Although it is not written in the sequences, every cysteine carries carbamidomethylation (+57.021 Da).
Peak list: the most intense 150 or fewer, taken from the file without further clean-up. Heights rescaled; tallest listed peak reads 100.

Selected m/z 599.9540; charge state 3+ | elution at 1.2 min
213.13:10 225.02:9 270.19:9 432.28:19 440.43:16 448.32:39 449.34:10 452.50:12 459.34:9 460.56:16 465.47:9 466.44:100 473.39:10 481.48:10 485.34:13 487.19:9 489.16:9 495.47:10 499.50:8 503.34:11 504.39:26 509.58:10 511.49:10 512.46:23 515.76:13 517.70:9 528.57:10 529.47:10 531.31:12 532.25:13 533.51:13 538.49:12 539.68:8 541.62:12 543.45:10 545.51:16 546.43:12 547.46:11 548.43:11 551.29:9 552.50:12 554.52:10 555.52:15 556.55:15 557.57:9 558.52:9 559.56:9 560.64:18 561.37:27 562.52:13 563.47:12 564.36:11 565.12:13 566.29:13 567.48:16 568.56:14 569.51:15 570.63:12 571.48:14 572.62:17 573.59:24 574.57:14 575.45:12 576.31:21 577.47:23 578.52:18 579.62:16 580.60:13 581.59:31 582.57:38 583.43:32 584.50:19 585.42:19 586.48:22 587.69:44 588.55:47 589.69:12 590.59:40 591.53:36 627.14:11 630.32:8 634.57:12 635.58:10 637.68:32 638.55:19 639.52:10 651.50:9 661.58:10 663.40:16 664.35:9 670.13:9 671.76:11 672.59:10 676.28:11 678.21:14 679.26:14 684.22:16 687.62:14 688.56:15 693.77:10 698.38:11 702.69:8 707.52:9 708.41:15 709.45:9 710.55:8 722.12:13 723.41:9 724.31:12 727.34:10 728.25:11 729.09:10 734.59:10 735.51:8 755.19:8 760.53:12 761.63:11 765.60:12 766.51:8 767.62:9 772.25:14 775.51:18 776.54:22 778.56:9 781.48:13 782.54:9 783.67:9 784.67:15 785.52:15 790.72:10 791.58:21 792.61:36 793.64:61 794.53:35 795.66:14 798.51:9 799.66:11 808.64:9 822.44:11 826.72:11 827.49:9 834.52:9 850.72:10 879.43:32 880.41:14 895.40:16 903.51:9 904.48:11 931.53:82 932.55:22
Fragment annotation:
mz,ion
432.28,y4
561.37,y5 +E
708.41,y6 +F
822.44,y8 +GG
879.43,y9 +G
440.43,y9²⁺
634.57,y12²⁺ +M[Oxidation]IQ
793.64,y15²⁺ +NGF
213.13,b2 +VI
531.31,b5 +NGF
791.58,b7 +M[Oxidation]I
562.52,y5 M+1
709.45,y6 M+1
880.41,y9 M+1
Leading candidate: VINGFM[Oxidation]IQGGGFEPGMK, probability 85%; alternatively something unlisted, probability 15%
Formula: C80H124N20O23S2
Theoretical neutral mass: 1796.8590 Da
Precursor error: -10.4 ppm
Share of listed intensity explained: 11%
Neutral mass: 1796.840 Da

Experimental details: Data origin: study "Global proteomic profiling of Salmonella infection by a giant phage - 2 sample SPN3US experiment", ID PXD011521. The protein sample was treated with trypsin for digestion. What were the spectra measured on? LTQ Orbitrap Velos. The fragment scans are low resolution (about ±0.5 m/z).